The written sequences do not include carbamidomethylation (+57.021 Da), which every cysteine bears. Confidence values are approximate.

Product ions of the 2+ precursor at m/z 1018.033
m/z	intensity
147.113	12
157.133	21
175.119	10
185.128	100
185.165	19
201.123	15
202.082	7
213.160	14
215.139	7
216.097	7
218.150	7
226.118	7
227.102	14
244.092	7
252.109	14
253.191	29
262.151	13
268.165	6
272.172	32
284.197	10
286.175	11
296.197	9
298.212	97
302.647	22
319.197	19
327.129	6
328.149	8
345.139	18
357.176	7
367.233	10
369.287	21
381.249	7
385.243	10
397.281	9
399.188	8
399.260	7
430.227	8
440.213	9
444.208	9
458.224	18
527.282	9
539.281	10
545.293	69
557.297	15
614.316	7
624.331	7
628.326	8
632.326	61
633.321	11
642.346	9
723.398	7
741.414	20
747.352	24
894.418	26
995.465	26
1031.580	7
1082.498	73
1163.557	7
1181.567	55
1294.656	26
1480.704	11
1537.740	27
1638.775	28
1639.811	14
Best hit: LALVTGGEIVSTFDSPETAK
Reliability: 0.99
Other contenders: none close
Modified residues: none | Molecular formula: C90H147N21O32 | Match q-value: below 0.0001 | Protein match: T-complex protein 1 subunit beta (EmuJ_000702700, A0A068Y3Z8) | Precursor neutral mass: 2034.051 Da | Residues the ladder does not order: L1-A2, G7-E8, P16-E17
Peak identities: 147.113 -> y1, 157.133 -> a2, 185.128 -> b2, 185.165 -> LV-28 internal, 201.123 -> y2-17, 213.160 -> LV internal, 216.097 -> TGG internal, 218.150 -> y2, 227.102 -> PE internal, 244.092 -> GGE internal, 284.197 -> ALV internal, 298.212 -> b3, 319.197 -> y3, 328.149 -> PET internal, 345.139 -> TGGE internal, 357.176 -> GGEI internal, 369.287 -> a4, 385.243 -> ALVT internal, 397.281 -> b4, 399.188 -> PETA internal, 430.227 -> y4-18, 527.282 -> y5-18, 545.293 -> y5, 614.316 -> y6-18, 632.326 -> y6, 723.398 -> b8-18, 741.414 -> b8, 747.352 -> y7, 894.418 -> y8, 995.465 -> y9, 1082.498 -> y10, 1163.557 -> y11-18, 1181.567 -> y11, 1294.656 -> y12, 1480.704 -> y14, 1537.740 -> y15, 1638.775 -> y16

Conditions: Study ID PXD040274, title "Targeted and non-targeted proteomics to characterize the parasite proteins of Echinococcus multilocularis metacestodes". Sample organism: Echinococcus multilocularis. The protease here was trypsin. Spectra were acquired by HCD fragmentation.